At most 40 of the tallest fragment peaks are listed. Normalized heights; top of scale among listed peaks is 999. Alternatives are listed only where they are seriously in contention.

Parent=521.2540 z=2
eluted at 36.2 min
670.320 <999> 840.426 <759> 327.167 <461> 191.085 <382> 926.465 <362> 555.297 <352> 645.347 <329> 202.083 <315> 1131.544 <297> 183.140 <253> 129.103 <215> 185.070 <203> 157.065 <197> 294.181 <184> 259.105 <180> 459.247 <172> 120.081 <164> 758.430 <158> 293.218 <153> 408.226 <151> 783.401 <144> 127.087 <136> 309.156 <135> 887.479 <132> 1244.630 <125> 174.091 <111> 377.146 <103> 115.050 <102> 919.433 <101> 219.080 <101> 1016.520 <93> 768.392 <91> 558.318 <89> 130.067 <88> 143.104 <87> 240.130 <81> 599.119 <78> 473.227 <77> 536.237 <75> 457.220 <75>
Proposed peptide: SNGLDFNFK (0.99)
Modifications: none; Formula: C47H68N12O15; Matched intensity: 43%; Order taken from the database: S1-N2, F8-K9
Peak assignments: y5 = 670.320, y7 = 840.426, y4 = 555.297, b2 = 202.083, y1-18 = 129.103, y2 = 294.181, b3 = 259.105, imm(F) = 120.081, y3 = 408.226, y6 = 783.401, int. DFN = 377.146

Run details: The digesting enzyme was trypsin.